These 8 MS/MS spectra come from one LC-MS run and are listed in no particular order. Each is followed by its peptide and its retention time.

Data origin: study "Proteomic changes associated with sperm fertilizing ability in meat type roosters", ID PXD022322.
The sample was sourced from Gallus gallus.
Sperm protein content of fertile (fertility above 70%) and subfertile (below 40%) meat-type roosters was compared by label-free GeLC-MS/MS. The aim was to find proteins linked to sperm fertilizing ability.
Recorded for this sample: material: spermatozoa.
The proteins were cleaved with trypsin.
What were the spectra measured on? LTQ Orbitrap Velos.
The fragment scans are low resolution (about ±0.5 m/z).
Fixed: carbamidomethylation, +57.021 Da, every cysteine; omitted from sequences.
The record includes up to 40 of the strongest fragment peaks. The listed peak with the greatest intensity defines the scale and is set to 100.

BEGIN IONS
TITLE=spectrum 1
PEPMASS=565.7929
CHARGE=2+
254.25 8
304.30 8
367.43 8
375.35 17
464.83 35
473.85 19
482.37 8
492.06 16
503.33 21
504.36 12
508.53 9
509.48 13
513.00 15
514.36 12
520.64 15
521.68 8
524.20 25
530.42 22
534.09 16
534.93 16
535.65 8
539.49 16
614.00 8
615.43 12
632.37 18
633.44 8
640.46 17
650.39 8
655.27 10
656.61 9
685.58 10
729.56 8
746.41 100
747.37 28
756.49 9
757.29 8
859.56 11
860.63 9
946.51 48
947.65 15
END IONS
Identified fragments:
  304.30 y2
  375.35 y3
  503.33 y4
  632.37 y5
  746.41 y6
  859.56 y7
  946.51 y8
  473.85 y8 2+
  509.48 y9 2+
  756.49 b7
  464.83 y8-H2O 2+
  254.25 b3-H2O
  482.37 b5-NH3
  633.44 y5 iso1
  747.37 y6 iso1
  947.65 y8 iso1
Peptide matches:
  LASINEQAER [high]
tR = 27.3 min

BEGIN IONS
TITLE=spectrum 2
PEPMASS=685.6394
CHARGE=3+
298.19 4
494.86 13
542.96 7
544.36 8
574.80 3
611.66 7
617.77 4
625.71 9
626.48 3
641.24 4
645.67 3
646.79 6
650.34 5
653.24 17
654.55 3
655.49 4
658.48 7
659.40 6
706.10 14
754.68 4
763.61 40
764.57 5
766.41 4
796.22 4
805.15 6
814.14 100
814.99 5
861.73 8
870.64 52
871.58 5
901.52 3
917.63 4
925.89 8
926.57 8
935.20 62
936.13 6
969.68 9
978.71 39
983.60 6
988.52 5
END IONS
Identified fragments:
  658.48 y6
  901.52 y8
  988.52 y9
  494.86 y9 2+
  544.36 y10 2+
  625.71 y11 2+
  706.10 y12 2+
  763.61 y13 2+
  814.14 y14 2+
  870.64 y15 2+
  935.20 y16 2+
  978.71 y17 2+
  641.24 y6-NH3
  969.68 y17-H2O 2+
  298.19 b3-H2O
  861.73 y15-H2O 2+ or y15-NH3 2+
Peptide matches:
  VSELTDCYVSGWGHTGMR [high]
tR = 55.2 min

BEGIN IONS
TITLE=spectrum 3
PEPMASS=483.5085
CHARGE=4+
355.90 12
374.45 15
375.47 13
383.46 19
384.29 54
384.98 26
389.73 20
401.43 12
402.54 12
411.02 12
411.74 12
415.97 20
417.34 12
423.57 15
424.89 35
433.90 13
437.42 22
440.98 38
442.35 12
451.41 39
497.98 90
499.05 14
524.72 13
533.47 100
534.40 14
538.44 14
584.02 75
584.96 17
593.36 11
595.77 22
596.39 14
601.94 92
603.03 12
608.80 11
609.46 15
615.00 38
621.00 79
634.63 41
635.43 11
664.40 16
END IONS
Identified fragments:
  401.43 y3
  538.44 y4
  609.46 y5
  440.98 y8 2+
  497.98 y9 2+
  533.47 y10 2+
  584.02 y11 2+
  634.63 y12 2+
  601.94 y16 3+
  621.00 y17 3+
  664.40 b6
  433.90 b8 2+
Peptide matches:
  AGSRYETTANLGTAHLLR [high]
tR = 37.9 min

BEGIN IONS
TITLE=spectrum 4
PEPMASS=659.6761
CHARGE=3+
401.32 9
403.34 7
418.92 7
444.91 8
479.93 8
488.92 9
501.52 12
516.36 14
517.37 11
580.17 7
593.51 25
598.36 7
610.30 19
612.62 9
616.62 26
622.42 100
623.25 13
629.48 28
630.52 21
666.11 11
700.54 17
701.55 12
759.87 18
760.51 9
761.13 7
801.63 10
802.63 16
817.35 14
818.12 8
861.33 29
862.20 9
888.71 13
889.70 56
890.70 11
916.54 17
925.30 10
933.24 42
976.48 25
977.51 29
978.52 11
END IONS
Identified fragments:
  403.34 y3
  516.36 y4
  629.48 y5
  700.54 y6
  801.63 y7
  401.32 y7 2+
  888.71 y8
  444.91 y8 2+
  501.52 y9 2+
  616.62 y11 2+
  622.42 y18 3+
  861.33 b9
  976.48 b10
  488.92 b10 2+
  479.93 b10-H2O 2+
  862.20 b9 iso1
Peptide matches:
  (ac)-ASGSDSKADDLSTAILKQK [high]
tR = 48.3 min

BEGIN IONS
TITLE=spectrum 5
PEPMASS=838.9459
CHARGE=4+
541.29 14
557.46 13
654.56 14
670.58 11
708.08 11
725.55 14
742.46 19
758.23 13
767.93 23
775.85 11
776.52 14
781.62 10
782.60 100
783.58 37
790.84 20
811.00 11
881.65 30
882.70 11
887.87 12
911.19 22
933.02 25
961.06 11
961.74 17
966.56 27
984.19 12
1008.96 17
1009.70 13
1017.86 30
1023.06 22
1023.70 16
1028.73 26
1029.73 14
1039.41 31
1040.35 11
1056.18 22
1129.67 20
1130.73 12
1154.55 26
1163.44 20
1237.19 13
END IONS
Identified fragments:
  541.29 y4
  654.56 y5
  725.55 y6
  782.60 y7
  881.65 y8
  1028.73 y9
  1129.67 y10
  887.87 y15 2+
  961.06 y16 2+
  1017.86 y17 2+
  557.46 b5
  670.58 b6
  790.84 b13 2+
  911.19 b15 2+
  1039.41 b17 2+
  781.62 b7-H2O
  1163.44 y19 2+ or b19 2+
  783.58 y7 iso1
  882.70 y8 iso1
  1029.73 y9 iso1
  1130.73 y10 iso1
Peptide matches:
  DTLKVIEDNYKLFLQQQFTFVGALQHTR [high]
tR = 98.0 min

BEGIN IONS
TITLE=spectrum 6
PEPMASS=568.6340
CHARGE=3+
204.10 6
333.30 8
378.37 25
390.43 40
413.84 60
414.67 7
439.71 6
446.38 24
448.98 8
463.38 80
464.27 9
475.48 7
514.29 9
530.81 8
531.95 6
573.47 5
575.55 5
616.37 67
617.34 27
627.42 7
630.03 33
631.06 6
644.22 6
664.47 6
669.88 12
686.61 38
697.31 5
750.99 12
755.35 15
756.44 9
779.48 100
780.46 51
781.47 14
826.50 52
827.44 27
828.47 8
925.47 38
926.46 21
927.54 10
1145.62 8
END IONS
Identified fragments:
  204.10 y2
  333.30 y3
  446.38 y4
  616.37 y6
  779.48 y7
  390.43 y7 2+
  439.71 y8 2+
  475.48 y9 2+
  514.29 b5
  627.42 b6
  755.35 b7
  378.37 b7 2+
  826.50 b8
  413.84 b8 2+
  925.47 b9
  463.38 b9 2+
  1145.62 b11
  573.47 b11 2+
  630.03 b12 2+
  686.61 b13 2+
  750.99 b14 2+
  617.34 y6 iso1
  756.44 b7 iso1
  780.46 y7 iso1
  827.44 b8 iso1
  926.46 b9 iso1
Peptide matches:
  SPEEALQAVYGLIEGK [high]
tR = 95.5 min

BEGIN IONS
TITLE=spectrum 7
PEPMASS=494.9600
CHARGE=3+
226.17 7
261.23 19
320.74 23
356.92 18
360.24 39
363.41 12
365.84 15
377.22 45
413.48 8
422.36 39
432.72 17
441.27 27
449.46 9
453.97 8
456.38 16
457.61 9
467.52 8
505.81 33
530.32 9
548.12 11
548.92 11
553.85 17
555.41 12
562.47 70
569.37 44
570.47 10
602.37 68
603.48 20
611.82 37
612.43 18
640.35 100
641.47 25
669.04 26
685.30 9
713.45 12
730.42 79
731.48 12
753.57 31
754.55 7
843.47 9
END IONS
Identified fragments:
  261.23 y2
  360.24 y3
  602.37 y5
  730.42 y6
  365.84 y6 2+
  843.47 y7
  422.36 y7 2+
  456.38 b5
  569.37 b6
  640.35 b7
  320.74 b7 2+
  753.57 b8
  377.22 b8 2+
  441.27 b9 2+
  505.81 b10 2+
  562.47 b11 2+
  611.82 b12 2+
  713.45 y6-NH3
  413.48 y7-H2O 2+
  669.04 b13 2+ or y13-H2O 2+
  570.47 b6 iso1
  603.48 y5 iso1
  641.47 b7 iso1
  731.48 y6 iso1
  754.55 b8 iso1
Peptide matches:
  KGNVGLALQELVNK [high]
tR = 54.3 min

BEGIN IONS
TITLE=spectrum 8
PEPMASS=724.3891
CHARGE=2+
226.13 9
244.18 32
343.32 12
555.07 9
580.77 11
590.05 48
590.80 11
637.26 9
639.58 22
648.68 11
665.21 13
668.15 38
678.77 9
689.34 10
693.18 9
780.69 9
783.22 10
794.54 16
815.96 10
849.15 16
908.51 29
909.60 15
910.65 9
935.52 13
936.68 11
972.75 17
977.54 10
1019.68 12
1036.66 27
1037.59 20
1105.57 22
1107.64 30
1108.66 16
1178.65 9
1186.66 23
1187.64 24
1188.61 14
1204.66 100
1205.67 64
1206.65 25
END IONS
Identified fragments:
  244.18 y2
  343.32 y3
  794.54 y6
  908.51 y7
  1036.66 y8
  1107.64 y9
  1178.65 y10
  590.05 y10 2+
  639.58 y11 2+
  668.15 y12 2+
  977.54 b9
  1105.57 b10
  1204.66 b11
  226.13 y2-H2O
  1186.66 b11-H2O
  1187.64 b11-NH3
  909.60 y7 iso1
  1037.59 y8 iso1
  1108.66 y9 iso1
  1188.61 b11-NH3 iso1
  1205.67 b11 iso1
Peptide matches:
  IGVAAQNCYKVPK [high]
tR = 30.5 min